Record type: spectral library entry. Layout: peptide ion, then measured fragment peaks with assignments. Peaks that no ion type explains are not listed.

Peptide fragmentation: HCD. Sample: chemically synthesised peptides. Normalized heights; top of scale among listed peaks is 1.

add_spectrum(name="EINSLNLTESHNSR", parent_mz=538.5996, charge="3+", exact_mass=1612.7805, msms=[(200.139, 0.04, "int IN-28"), (202.082, 0.05, "int NS"), (215.139, 0.41, "a2"), (225.123, 0.12, "b2-18"), (228.134, 0.05, "int IN"), (243.133, 0.10, "b2"), (315.165, 0.05, "int INS"), (339.166, 0.14, "b3-18"), (365.167, 0.05, "y6^2"), (415.690, 0.21, "y7^2"), (426.197, 0.13, "b4-18"), (457.891, 0.09, "y12^3"), (472.232, 0.23, "y8^2"), (513.252, 0.04, "y4"), (520.249, 0.04, "y9-18^2"), (520.741, 0.10, "y9-17^2"), (529.254, 0.85, "y9^2"), (585.796, 0.53, "y10^2"), (600.284, 0.09, "y5"), (620.306, 0.07, "y11-18^2"), (629.311, 0.63, "y11^2"), (677.328, 0.09, "y12-18^2"), (677.821, 0.23, "y12-17^2"), (686.333, 1.00, "y12^2"), (729.326, 0.08, "y6"), (830.374, 0.14, "y7"), (943.457, 0.04, "y8"), (1057.500, 0.04, "y9")])
Match probability: 99%